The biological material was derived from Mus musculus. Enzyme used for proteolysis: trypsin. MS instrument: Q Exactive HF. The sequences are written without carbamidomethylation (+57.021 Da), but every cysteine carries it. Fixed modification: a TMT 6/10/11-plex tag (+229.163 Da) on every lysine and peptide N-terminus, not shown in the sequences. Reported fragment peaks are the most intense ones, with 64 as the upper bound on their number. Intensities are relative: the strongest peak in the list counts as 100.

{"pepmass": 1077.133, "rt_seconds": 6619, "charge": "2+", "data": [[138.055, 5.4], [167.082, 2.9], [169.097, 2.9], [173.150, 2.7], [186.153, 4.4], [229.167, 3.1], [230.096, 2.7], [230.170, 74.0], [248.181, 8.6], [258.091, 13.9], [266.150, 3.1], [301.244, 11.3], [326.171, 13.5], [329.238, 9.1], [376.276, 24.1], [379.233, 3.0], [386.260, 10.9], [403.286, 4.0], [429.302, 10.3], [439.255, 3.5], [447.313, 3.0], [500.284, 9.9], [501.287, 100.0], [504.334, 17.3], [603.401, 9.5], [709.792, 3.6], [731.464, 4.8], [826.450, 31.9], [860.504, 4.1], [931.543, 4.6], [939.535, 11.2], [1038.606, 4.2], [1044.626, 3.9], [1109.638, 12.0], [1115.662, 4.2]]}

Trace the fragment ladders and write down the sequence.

Precursor (2+) at m/z 1077.133: neutral mass 2152.251 Da.

The y ladder begins at 19.018 (water plus a proton) and is read from the C-terminus:
y1 376.276: +357.258 = K(+229.16)
y2 504.334: +128.058 = Q
y3 603.401: +99.067 = V
y4 731.464: +128.063 = Q
y5 860.504: +129.040 = E
y6 931.543: +71.039 = A
y7 1044.626: +113.083 = L/I
y8 1115.662: +71.036 = A
Remainder from the last y ion to MH+: 1037.60 = an open gap

Take a proton (1.007) as the start and read the b series from the N-terminus:
b1 329.238: +328.231 = V with the terminal +229.16
b2 386.260: +57.022 = G
b3 501.287: +115.027 = D
b? 826.450: +325.163 = an open gap
b? 939.535: +113.085 = L/I
b? 1038.606: +99.071 = V
b? 1109.638: +71.032 = A

So far the sequence reads VGD[gap 325.163]LVALAEQVQK, with masses in place of the unread parts. L = Leu or Ile.

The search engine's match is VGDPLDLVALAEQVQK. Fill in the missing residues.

The gap of 325.163 is PLD, calculated 325.164.
Total: 2152.251 Da calculated, 2152.251 Da from the precursor.

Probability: 0.99
Labelled peaks:
cleaved tag 230.170
a1 301.244
DPL internal 326.171
b1 329.238
y1 376.276
b2 386.260
PLDL internal 439.255
b3 501.287
y2 504.334
y3 603.401
y4 731.464
b6 826.450
y5 860.504
y6 931.543
b7 939.535
b8 1038.606
y7 1044.626
b9 1109.638
y8 1115.662